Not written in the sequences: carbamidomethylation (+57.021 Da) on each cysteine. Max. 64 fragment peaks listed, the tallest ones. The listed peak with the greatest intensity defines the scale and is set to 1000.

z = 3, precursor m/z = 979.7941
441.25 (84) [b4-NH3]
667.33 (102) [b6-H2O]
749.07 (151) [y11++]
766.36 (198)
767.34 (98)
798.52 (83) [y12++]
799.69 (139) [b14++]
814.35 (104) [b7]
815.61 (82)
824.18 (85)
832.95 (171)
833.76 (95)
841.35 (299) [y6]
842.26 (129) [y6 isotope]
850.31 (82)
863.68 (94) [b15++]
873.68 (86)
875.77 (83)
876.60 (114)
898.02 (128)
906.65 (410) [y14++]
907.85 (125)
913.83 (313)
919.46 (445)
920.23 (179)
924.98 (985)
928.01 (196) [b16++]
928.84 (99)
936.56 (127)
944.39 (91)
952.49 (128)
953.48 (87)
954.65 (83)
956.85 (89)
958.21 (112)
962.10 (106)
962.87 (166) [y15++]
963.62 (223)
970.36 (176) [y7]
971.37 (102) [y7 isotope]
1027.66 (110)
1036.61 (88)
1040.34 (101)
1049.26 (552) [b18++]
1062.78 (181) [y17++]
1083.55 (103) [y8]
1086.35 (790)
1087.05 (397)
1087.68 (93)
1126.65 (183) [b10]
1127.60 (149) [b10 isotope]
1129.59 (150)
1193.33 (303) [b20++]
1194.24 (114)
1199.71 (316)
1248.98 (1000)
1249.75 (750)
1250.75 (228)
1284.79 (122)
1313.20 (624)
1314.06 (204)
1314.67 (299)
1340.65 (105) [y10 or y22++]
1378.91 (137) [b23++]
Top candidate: EQISNLEAQITDVRQEIECQNQEY (prob. 99%)
Modifications: only the fixed ones
Calculated mass: 2936.3458 Da
Precursor error: +5.0 ppm
Explained intensity: 29%
Cleavage: one end was not made by the enzyme

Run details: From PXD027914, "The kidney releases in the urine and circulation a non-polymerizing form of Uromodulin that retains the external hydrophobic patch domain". The origin of the sample is Homo sapiens. The sample: method: Orbitrap Fusion Lumos, chymotrypsin digest, CID. Proteins were digested with chymotrypsin. The data were collected using CID fragmentation. Fragment m/z values are accurate only to about 0.5.